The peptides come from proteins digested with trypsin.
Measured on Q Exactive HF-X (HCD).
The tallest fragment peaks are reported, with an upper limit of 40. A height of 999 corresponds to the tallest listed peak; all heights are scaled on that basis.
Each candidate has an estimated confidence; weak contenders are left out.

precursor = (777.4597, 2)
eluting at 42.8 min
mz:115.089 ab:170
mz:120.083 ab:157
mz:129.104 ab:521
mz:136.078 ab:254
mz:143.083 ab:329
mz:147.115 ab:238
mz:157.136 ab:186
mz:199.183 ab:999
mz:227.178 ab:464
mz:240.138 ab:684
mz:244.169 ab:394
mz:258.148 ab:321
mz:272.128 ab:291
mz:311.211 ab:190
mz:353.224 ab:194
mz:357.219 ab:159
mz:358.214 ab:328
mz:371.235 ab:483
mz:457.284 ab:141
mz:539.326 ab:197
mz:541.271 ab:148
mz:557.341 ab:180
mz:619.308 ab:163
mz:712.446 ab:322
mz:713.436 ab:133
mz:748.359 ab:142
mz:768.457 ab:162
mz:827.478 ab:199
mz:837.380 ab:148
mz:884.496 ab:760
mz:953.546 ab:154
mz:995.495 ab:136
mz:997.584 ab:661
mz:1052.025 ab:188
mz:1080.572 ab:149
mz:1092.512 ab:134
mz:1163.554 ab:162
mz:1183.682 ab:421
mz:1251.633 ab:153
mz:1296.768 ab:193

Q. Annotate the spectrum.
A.
y(1) +K: 147.115
y(2) +P: 244.169
y(3) +N: 358.214
y(4) +V: 457.284
y(7) +GVV: 712.446
y(8) +N(deam): 827.478
y(9) +G: 884.496
y(10) +I: 997.584
y(12) +SV: 1183.682
y(13) +I: 1296.768
b(2) +EK: 258.148
b(3) +I: 371.235
b(5) +SV: 557.341
y(1)-H2O: 129.104
b(2)-H2O: 240.138
b(3)-H2O: 353.224
b(5)-H2O: 539.326
p-H2O++: 768.457
internal-N(deam)GV: 272.128
internal-SVIG: 357.219

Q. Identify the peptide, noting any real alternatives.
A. EKISVIGN(deam)GVVVNPK
Est. probability: 98%

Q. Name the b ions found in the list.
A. b2, b3 and b5.